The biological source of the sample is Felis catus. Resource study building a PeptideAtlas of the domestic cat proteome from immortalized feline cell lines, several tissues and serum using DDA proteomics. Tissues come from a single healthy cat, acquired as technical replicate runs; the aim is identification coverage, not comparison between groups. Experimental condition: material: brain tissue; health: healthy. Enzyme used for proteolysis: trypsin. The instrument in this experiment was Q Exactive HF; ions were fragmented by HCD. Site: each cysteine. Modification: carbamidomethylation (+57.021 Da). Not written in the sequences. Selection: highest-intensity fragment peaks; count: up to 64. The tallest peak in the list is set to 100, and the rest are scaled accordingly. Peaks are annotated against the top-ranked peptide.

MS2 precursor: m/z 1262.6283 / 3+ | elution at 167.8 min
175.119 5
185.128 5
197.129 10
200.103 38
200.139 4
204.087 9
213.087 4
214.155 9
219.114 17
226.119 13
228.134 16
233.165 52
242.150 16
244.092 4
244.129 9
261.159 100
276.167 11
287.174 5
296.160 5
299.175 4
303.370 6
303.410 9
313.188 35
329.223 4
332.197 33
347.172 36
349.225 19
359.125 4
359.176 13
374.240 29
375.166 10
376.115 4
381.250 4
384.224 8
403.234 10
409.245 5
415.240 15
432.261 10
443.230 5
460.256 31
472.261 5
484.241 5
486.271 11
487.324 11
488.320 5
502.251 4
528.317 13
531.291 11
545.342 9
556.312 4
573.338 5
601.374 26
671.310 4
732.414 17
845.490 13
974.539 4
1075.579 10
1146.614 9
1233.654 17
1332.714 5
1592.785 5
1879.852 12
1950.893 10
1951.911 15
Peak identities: [(261.16, "y2"), (374.24, "y3"), (487.32, "y4"), (601.37, "y5"), (732.41, "y6"), (845.49, "y7"), (974.54, "y8"), (1075.58, "y9"), (1146.61, "y10"), (1233.65, "y11"), (1332.71, "y12"), (1592.79, "y14"), (244.13, "y2-NH3"), (228.13, "internal LGG"), (359.18, "internal LMN"), (375.17, "internal YNP"), (376.12, "internal DME"), (472.26, "internal LMNI")]
Proposed peptides: {"ILGGVISAISEAAAQYNPEPPDMEVSATELMNILNK": 0.90}
Mods: none
Calculated mass: 3784.8903 Da
Mass error: -7.2 ppm
Bonds covered: 12 of 35
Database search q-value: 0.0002
Species: Felis catus
Observed mass: 3784.863 Da
Residues whose order the peaks leave open: I1-D22, M23-E24, N35-K36